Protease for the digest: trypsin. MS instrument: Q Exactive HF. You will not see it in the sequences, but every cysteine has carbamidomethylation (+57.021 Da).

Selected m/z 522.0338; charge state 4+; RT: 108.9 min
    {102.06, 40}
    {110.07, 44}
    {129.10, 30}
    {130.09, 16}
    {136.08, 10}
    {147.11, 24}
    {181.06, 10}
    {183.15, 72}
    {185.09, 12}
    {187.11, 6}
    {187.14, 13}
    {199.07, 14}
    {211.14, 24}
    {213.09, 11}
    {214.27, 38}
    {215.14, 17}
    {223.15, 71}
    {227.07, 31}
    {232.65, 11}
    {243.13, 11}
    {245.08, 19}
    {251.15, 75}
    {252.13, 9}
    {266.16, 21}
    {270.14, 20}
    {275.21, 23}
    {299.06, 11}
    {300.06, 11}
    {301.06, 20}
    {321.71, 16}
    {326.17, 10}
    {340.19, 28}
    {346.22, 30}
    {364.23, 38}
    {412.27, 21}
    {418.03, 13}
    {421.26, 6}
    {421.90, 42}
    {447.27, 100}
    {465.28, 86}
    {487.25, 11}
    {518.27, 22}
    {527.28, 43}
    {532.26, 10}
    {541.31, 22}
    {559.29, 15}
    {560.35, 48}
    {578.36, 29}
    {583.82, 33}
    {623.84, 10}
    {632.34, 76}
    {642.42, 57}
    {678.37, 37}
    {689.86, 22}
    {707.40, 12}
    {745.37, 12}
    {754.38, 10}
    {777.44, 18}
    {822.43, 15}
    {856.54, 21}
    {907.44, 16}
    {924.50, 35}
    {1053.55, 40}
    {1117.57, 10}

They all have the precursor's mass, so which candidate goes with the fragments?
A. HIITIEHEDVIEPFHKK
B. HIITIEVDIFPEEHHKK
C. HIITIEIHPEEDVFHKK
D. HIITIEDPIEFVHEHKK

(D)
The b and y ion matches total 11 for A, 11 for B, 10 for C and 20 for D.

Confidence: almost certain
Annotation: imm(E) 102.06, imm(H) 110.07, y1-H2O 129.10, y1-NH3 130.09, y1 147.11, internal-PI-CO 183.15, internal-DP-CO 185.09, internal-IT-CO 187.14, internal-PI 211.14, internal-DP 213.09, internal-IT 215.14, a2 223.15, internal-ED-H2O 227.07, internal-IE 243.13, internal-ED 245.08, b2 251.15, internal-HK 266.16, y2 275.21, internal-DPI 326.17, internal-PIE 340.19, b3-H2O 346.22, b3 364.23, y3 412.27, y10^3 421.90, b4-H2O 447.27, b4 465.28, internal-PIEF 487.25, y8-H2O^2 518.27, y8^2 527.28, internal-HEHK 532.26, y4 541.31, b5-H2O 560.35, b5 578.36, y9^2 583.82, y10-NH3^2 623.84, y10^2 632.34, y5 678.37, y11^2 689.86, b6 707.40, y12-H2O^2 745.37, y12^2 754.38, y6 777.44, b7 822.43, y7 924.50, y8 1053.55